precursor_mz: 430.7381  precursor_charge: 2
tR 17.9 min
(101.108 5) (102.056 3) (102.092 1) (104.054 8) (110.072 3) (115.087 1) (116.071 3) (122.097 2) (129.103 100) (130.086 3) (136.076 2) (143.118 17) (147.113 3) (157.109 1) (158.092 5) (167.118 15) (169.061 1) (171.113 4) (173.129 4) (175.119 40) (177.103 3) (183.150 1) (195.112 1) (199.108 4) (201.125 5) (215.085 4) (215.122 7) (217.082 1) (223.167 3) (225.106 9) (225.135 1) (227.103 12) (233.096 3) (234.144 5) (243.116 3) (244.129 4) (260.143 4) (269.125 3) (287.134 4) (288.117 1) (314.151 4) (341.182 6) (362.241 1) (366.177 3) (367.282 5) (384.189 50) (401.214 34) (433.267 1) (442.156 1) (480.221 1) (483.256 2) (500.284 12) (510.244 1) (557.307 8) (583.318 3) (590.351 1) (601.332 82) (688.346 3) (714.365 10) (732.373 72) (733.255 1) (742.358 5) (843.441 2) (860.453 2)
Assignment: KMTVPER (99%)
Chemical formula: C36H65N11O11S; Calculated monoisotopic mass: 859.4586 Da; Error: +3.6 ppm; Share of listed intensity explained: 62%; Bond coverage: 6 of 6; Source protein: PpiC domain-containing protein (HMPREF9195_00652, A0AA87NS34); Position in protein: 58-64; Observed mass: 859.462 Da; Order not fixed by the main ion series: none
Matched peaks: 601.33 is y5, 732.37 is y6, 384.19 is y3-NH3, 175.12 is y1, 401.21 is y3, 500.28 is y4, 227.10 is int. PE, 714.37 is y6-H2O, 104.05 is immonium M, 557.31 is b5, 158.09 is y1-NH3, 101.11 is a1, 201.13 is int. TV, 199.11 is int. PE-CO, 287.13 is y2-NH3, 173.13 is int. TV-CO, 260.14 is b2, 215.09 is int. MT-H2O, 243.12 is b2-NH3, 583.32 is y5-H2O, 233.10 is int. MT, 102.06 is immonium E, 483.26 is y4-NH3, 157.11 is y1-H2O

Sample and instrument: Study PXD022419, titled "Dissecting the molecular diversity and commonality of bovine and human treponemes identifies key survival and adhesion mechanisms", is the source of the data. Recorded for this sample: material: cell pellet. Cleavage enzyme: trypsin. The data come from Q Exactive.